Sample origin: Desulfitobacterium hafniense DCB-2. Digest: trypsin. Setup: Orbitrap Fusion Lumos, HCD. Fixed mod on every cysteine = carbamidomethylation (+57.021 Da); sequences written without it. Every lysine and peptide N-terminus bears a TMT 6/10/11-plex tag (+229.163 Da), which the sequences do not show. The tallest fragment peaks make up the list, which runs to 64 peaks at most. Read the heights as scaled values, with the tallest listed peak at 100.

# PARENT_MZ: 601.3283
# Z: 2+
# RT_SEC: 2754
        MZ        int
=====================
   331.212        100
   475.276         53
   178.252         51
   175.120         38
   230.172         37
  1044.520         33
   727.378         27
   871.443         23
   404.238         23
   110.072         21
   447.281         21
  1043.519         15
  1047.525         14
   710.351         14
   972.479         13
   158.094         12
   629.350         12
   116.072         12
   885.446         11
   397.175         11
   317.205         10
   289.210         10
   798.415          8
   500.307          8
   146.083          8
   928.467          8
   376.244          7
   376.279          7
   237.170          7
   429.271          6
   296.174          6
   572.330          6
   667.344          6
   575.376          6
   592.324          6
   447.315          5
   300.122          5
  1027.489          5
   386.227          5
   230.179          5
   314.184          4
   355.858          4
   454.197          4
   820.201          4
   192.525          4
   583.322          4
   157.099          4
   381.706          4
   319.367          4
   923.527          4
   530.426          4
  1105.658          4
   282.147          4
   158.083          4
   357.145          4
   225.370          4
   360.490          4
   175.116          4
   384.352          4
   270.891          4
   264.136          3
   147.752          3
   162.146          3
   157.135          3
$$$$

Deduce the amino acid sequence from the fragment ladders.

The precursor, m/z 601.3283 with charge state 2+, has neutral mass 1200.642 Da.

y ladder, read from the C-terminal end, beginning with water plus a proton (19.018):
y1 175.120: +156.102 = R
y 331.212: +156.092 = a gap that could be R, or G + V
y 727.378: +396.166 = a gap of unknown composition
y 798.415: +71.037 = A
y 885.446: +87.031 = S
From the final y ion to the whole peptide (MH+): 316.20 = S with the terminal +229.16

From a start of one proton (1.007), the b ions read from the N-terminal end:
b1 317.205: +316.198 = S with the terminal +229.16
b2 404.238: +87.033 = S
b3 475.276: +71.038 = A
b4 572.330: +97.054 = P
b 871.443: +299.113 = a gap of unknown composition
b 928.467: +57.024 = G
From the final b ion to the whole peptide (MH+ minus water): 255.17 = a gap that could be R + V

Between the cleavages of b 928.467 and y 175.120, by the precursor mass: 99.07 = V

These steps get as far as SSAP[gap 299.113]GVR, leaving the gaps open.

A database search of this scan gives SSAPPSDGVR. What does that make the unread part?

The gap of 299.113 is PSD, calculated 299.112.
Its calculated mass is 1200.630 Da, and the precursor gives 1200.642.

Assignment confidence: 99%
Marked peaks:
* 175.120 = y1
* 331.212 = y3
* 727.378 = y7
* 798.415 = y8
* 885.446 = y9
* 317.205 = b1
* 404.238 = b2
* 475.276 = b3
* 572.330 = b4
* 871.443 = b7
* 928.467 = b8
* 158.094 = y1-17
* 314.184 = y3-17
* 710.351 = y7-17
* 386.227 = b2-18
* 289.210 = a1
* 376.244 = a2
* 447.281 = a3
* 592.324 = p-18(2+)
* 157.099 = GV internal
* 264.136 = PPS-18 internal
* 282.147 = PPS internal
* 300.122 = PSD internal
* 357.145 = PSDG internal
* 397.175 = PPSD internal
* 454.197 = PPSDG internal
* 230.172 = cleaved tag